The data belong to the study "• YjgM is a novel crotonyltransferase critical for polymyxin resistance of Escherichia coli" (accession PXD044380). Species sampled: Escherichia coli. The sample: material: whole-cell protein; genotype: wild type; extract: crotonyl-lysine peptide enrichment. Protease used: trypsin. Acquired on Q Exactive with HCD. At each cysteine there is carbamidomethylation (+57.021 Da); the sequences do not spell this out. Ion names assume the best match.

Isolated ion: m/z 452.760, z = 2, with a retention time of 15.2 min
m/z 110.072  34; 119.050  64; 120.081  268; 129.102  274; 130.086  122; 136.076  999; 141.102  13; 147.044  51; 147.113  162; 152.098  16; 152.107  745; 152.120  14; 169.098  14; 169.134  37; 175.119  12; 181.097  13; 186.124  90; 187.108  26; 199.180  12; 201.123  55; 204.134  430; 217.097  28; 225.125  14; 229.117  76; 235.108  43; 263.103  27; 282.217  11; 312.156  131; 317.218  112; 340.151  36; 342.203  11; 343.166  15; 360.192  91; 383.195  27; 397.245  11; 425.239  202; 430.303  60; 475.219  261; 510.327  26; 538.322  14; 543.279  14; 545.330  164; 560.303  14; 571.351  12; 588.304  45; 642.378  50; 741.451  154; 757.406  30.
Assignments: {"y1": 147.113, "y2": 204.134, "y3": 317.218, "y4": 430.303, "y5": 545.330, "y6": 741.451, "b2": 360.192, "b3": 475.219, "b4": 588.304, "y1-18": 129.102, "y1-17": 130.086, "y2-18": 186.124, "y2-17": 187.108, "b2-17": 343.166, "internal DL-28": 201.123, "internal DL": 229.117, "internal K[Crotonyl]D": 312.156, "internal DLI": 342.203, "internal K[Crotonyl]DL": 425.239, "internal K[Crotonyl]DLI": 538.322, "imm(Y)": 136.076}
Suggested sequence: YK[Crotonyl]DLIGK
How sure: moderate, 80%
Alternatives: YK[Crotonyl]DILGK, very weak, 20%
These differ only by I and L, which have the same mass.
Neutral mass: 903.505 Da